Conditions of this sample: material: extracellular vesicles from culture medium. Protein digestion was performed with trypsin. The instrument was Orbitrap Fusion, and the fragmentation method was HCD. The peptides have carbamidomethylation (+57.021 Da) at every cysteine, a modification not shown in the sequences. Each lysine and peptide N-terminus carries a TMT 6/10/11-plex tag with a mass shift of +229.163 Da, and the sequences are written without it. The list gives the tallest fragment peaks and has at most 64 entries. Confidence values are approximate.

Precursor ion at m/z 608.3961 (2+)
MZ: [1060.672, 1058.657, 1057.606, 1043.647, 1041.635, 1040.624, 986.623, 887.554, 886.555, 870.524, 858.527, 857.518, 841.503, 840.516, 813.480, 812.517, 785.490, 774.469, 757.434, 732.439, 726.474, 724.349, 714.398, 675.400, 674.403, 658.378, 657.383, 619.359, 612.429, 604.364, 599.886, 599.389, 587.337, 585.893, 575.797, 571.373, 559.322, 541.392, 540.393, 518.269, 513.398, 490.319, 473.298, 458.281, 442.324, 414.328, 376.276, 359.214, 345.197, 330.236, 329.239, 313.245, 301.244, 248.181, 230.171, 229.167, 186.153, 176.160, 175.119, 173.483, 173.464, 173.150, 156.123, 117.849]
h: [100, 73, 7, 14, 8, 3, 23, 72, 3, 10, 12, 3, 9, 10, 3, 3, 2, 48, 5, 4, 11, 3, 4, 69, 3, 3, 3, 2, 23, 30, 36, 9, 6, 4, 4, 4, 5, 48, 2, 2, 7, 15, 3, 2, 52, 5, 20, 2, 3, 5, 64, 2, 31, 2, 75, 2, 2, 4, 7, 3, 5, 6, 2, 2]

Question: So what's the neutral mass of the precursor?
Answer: (m/z − 1.00728) × 2 = 1214.778 Da.

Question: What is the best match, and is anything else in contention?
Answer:
- VLVANNK (prob. 0.99)

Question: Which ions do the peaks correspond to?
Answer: 230.171 tag ion, 301.244 a1, 329.239 b1, 376.276 y1, 414.328 a2, 442.324 b2, 473.298 y2-NH3, 490.319 y2, 513.398 a3, 541.392 b3, 587.337 y3-NH3, 599.389 p-H2O++, 599.886 p-NH3++, 604.364 y3, 612.429 b4, 658.378 y4-NH3, 675.400 y4, 726.474 b5, 774.469 y5, 812.517 a6, 840.516 b6, 870.524 y6-NH3, 887.554 y6

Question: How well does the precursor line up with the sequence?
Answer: With a calculated m/z of 608.3949, the error comes to +2.0 ppm.